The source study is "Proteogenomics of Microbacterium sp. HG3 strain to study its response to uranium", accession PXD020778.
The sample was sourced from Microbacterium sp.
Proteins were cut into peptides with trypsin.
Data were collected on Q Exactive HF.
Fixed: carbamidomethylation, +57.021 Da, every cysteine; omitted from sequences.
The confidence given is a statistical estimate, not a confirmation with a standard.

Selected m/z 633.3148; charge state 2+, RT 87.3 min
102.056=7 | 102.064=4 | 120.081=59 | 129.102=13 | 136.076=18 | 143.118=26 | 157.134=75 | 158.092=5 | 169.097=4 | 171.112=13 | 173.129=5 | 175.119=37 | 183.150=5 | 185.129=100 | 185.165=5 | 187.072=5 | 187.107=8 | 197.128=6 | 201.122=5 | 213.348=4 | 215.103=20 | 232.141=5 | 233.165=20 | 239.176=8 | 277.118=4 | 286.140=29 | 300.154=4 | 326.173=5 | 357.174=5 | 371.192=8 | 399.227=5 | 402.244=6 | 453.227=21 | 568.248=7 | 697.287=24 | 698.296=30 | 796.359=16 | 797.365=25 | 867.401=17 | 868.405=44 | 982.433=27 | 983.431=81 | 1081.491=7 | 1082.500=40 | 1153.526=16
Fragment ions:
175.119 → y1 +R
453.227 → y3 +MF
568.248 → y4 +D
697.287 → y5 +E
796.359 → y6 +V
867.401 → y7 +A
982.433 → y8 +D
1081.491 → y9 +V
185.129 → b2 +LA
399.227 → b4 +VD
158.092 → y1-17
157.134 → a2
143.118 → internal AV-28
171.112 → internal AV
187.072 → internal DA
187.107 → internal VD-28
215.103 → internal VD
286.140 → internal AVD
300.154 → internal AVE
357.174 → internal AVDA
102.056 → imm(E)
120.081 → imm(F)
What it could be:
  LAVDAVEDMFR (99%)
Chemical formula: C55H88N14O18S
Theoretical neutral mass: 1264.6122 Da
Error: +2.3 ppm
Share of listed intensity explained: 59%
Precursor neutral mass: 1264.615 Da